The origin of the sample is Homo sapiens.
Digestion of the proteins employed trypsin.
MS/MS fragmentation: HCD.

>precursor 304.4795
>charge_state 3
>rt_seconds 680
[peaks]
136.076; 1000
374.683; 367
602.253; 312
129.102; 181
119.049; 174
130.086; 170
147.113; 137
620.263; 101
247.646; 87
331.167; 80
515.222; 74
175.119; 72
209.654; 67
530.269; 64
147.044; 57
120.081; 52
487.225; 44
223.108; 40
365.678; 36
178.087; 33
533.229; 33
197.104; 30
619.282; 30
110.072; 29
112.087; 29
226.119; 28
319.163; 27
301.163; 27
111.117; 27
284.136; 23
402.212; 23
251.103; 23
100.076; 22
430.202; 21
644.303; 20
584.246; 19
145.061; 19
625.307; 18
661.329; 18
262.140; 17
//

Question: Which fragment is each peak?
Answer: imm. R-NH3 at 112.087; y1-H2O at 129.102; y1-NH3 at 130.086; imm. Y at 136.076; internal SG at 145.061; y1 at 147.113; a2 at 223.108; b2 at 251.103; y2 at 262.140; internal SGR at 301.163; y3 at 319.163; y6^2+ at 331.167; y7-H2O^2+ at 365.678; y7^2+ at 374.683; internal SGRE at 430.202; y6-NH3 at 644.303; y6 at 661.329

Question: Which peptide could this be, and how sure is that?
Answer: YSGREGDK, 99%

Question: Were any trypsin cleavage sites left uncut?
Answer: Missed sites: 1, after R4.